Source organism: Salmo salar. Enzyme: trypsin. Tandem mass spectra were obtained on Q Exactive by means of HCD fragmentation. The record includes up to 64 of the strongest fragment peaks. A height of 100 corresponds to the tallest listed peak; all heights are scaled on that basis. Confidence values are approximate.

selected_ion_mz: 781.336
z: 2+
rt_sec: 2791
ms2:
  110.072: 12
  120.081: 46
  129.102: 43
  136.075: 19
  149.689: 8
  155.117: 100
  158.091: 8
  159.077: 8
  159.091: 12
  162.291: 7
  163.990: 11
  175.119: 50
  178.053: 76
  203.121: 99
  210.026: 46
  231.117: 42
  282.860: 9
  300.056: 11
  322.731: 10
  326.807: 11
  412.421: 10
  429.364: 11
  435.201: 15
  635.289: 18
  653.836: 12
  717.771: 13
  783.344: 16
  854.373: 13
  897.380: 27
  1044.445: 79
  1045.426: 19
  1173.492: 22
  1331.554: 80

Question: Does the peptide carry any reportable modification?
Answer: Negative.

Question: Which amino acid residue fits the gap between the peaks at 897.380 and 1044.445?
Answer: That is a gap of 147.065, so it matches phenylalanine (F) (residue mass 147.068).

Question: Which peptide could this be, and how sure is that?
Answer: VMGTEFDFAEMER
Assignment confidence: 99%

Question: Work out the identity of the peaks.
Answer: 120.081 -> immonium F, 158.091 -> y1-NH3, 159.077 -> int GT, 175.119 -> y1, 203.121 -> a2, 231.117 -> b2, 435.201 -> y3, 635.289 -> y5, 897.380 -> y7, 1044.445 -> y8, 1173.492 -> y9, 1331.554 -> y11

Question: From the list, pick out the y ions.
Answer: y1, y3, y5, y7, y8, y9 and y11.

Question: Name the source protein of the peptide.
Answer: Rab GDP dissociation inhibitor (LOC106573065, A0A1S3MK47), residues 424 to 436.